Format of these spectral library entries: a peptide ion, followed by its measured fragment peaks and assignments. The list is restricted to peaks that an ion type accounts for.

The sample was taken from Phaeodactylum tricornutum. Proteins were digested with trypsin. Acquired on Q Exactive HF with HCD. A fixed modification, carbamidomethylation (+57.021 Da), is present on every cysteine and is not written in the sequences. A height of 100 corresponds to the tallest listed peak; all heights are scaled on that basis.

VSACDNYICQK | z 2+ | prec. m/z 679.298
mass=101.071 intensity=47 ann=Q immonium
mass=129.102 intensity=50 ann=y_1-18
mass=130.086 intensity=25 ann=y_1-17
mass=133.043 intensity=58 ann=C(cam) immonium
mass=136.076 intensity=31 ann=Y immonium
mass=147.113 intensity=43 ann=y_1
mass=159.113 intensity=39 ann=a_2
mass=169.097 intensity=61 ann=b_2-18
mass=187.108 intensity=45 ann=b_2
mass=240.133 intensity=30 ann=b_3-18
mass=257.160 intensity=7 ann=y_2-18
mass=258.145 intensity=21 ann=b_3
mass=275.171 intensity=20 ann=y_2
mass=390.108 intensity=26 ann=internal-CDN
mass=393.141 intensity=16 ann=internal-DNY
mass=435.202 intensity=100 ann=y_3
mass=548.285 intensity=41 ann=y_4
mass=553.169 intensity=15 ann=internal-CDNY
mass=825.391 intensity=23 ann=y_6
mass=940.420 intensity=29 ann=y_7
mass=1171.493 intensity=8 ann=y_9
Estimated confidence: confident

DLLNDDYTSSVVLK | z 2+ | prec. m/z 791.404
mass=129.102 intensity=18 ann=y_1-18
mass=130.086 intensity=10 ann=y_1-17
mass=136.076 intensity=17 ann=Y immonium
mass=147.113 intensity=20 ann=y_1
mass=200.138 intensity=2 ann=internal-LN-28
mass=201.123 intensity=100 ann=a_2
mass=211.109 intensity=3 ann=b_2-18
mass=228.134 intensity=9 ann=internal-LN
mass=229.118 intensity=59 ann=b_2
mass=230.076 intensity=6 ann=internal-ND
mass=242.187 intensity=2 ann=y_2-18
mass=260.197 intensity=21 ann=y_2
mass=341.218 intensity=2 ann=internal-LLN
mass=342.202 intensity=5 ann=b_3
mass=343.160 intensity=2 ann=internal-LND
mass=345.102 intensity=7 ann=internal-NDD
mass=359.266 intensity=16 ann=y_3
mass=458.334 intensity=6 ann=y_4
mass=508.166 intensity=2 ann=internal-NDDY
mass=545.364 intensity=6 ann=y_5
mass=632.395 intensity=13 ann=y_6
mass=733.443 intensity=15 ann=y_7
mass=896.511 intensity=9 ann=y_8
mass=1011.533 intensity=5 ann=y_9
mass=1126.560 intensity=8 ann=y_10
mass=1240.607 intensity=12 ann=y_11
Estimated confidence: confident

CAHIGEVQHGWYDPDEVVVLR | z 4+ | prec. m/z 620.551
mass=101.071 intensity=10 ann=Q immonium
mass=102.055 intensity=8 ann=E immonium
mass=110.072 intensity=41 ann=H immonium
mass=136.075 intensity=26 ann=Y immonium
mass=171.148 intensity=19 ann=internal-VV-28
mass=175.119 intensity=40 ann=y_1
mass=185.092 intensity=5 ann=internal-DP-28
mass=199.144 intensity=6 ann=internal-VV
mass=213.086 intensity=27 ann=internal-DP
mass=223.154 intensity=6 ann=internal-HI-28
mass=244.106 intensity=5 ann=internal-GW
mass=251.151 intensity=6 ann=internal-HI
mass=271.174 intensity=17 ann=y_2-17
mass=288.201 intensity=21 ann=y_2
mass=324.118 intensity=5 ann=internal-PDE-18
mass=328.183 intensity=4 ann=internal-EVV
mass=342.129 intensity=10 ann=internal-PDE
mass=369.134 intensity=38 ann=b_3
mass=387.270 intensity=56 ann=y_3
mass=482.219 intensity=7 ann=b_4
mass=486.339 intensity=100 ann=y_4
mass=545.247 intensity=15 ann=b_10^2+
mass=585.407 intensity=35 ann=y_5
mass=668.281 intensity=6 ann=b_6
mass=696.445 intensity=6 ann=y_6-18
mass=714.447 intensity=17 ann=y_6
mass=768.333 intensity=5 ann=b_13-18^2+
mass=777.329 intensity=24 ann=b_13^2+
mass=829.482 intensity=6 ann=y_7
Estimated confidence: confident

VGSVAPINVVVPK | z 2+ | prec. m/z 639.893
mass=129.102 intensity=51 ann=a_2
mass=130.086 intensity=23 ann=y_1-17
mass=147.113 intensity=36 ann=y_1
mass=157.097 intensity=47 ann=b_2
mass=226.118 intensity=100 ann=b_3-18
mass=226.155 intensity=11 ann=y_2-18
mass=244.130 intensity=66 ann=b_3
mass=244.165 intensity=67 ann=y_2
mass=258.145 intensity=14 ann=internal-SVA
mass=313.186 intensity=13 ann=internal-NVV
mass=315.165 intensity=43 ann=internal-GSVA
mass=325.187 intensity=65 ann=b_4-18
mass=343.235 intensity=8 ann=y_3
mass=412.253 intensity=13 ann=internal-NVVV
mass=424.254 intensity=86 ann=internal-PINV
mass=433.280 intensity=24 ann=y_8^2+
mass=523.324 intensity=70 ann=internal-PINVV
mass=622.394 intensity=44 ann=internal-PINVVV
mass=865.557 intensity=47 ann=y_8
mass=936.579 intensity=25 ann=y_9
Estimated confidence: confident